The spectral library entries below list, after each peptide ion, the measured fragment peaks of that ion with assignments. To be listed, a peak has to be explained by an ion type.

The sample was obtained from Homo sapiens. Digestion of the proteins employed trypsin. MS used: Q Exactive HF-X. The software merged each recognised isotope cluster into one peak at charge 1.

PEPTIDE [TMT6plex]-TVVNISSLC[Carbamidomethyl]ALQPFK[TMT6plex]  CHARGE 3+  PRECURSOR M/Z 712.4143
101.071,5.2 Imm-Q
120.081,24.7 Imm-F
133.043,10.0 Imm-C(cam)
204.080,3.8 int C[Carbamidomethyl]A-CO
230.170,37.1 whole tag
232.075,7.0 int C[Carbamidomethyl]A
331.219,5.0 b1
345.160,6.4 int LC[Carbamidomethyl]A
376.276,38.2 y1
430.287,11.3 b2
523.345,18.3 y2
529.355,18.0 b3
620.398,100.0 y3
643.399,71.3 b4
728.488,5.6 a5
730.447,7.3 y4-H2O
731.430,15.5 y4-NH3
748.456,6.1 y4
756.483,42.1 b5
825.505,20.5 b6-H2O
843.516,23.5 b6
912.536,37.8 b7-H2O
930.548,15.5 b7
1025.620,8.1 b8-H2O
1043.630,6.7 b8
1203.660,4.5 b9
Confidence: firm

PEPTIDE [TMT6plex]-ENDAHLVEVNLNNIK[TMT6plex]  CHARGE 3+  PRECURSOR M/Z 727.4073
102.055,3.8 Imm-E
110.071,60.3 Imm-H
200.140,2.2 int NL-CO
209.103,2.5 int AH
228.134,2.8 int NL
229.119,2.4 int VE
230.170,33.9 whole tag
376.276,30.2 y1
489.360,8.9 y2
588.283,23.8 b3
603.404,8.2 y3
659.320,45.8 b4
700.423,3.0 y4-NH3
717.447,11.3 y4
768.384,21.3 a5
796.379,100.0 b5
830.530,4.4 y5
881.469,5.6 a6
909.464,39.2 b6
927.547,2.7 y6-NH3
944.575,6.8 y6
980.534,2.5 a7
1008.531,16.8 b7
1043.643,2.9 y7
1137.575,28.6 b8
1172.681,2.1 y8
1236.643,3.9 b9
1350.688,5.1 b10
2180.222,14.3 parent
Confidence: firm

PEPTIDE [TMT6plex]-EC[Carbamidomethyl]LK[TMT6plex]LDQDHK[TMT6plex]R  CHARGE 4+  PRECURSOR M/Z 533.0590
110.072,32.2 Imm-H
112.088,6.3 Imm-R-NH3
175.120,41.0 y1
230.172,87.8 whole tag
447.761,6.4 y5-H2O^2
652.415,6.8 y3-NH3
669.440,100.0 y3
912.528,45.6 y5
989.593,9.0 b4
1065.114,86.3 parent^2
1217.704,50.8 b6
1460.793,53.4 b8
1771.014,6.5 y10
Confidence: firm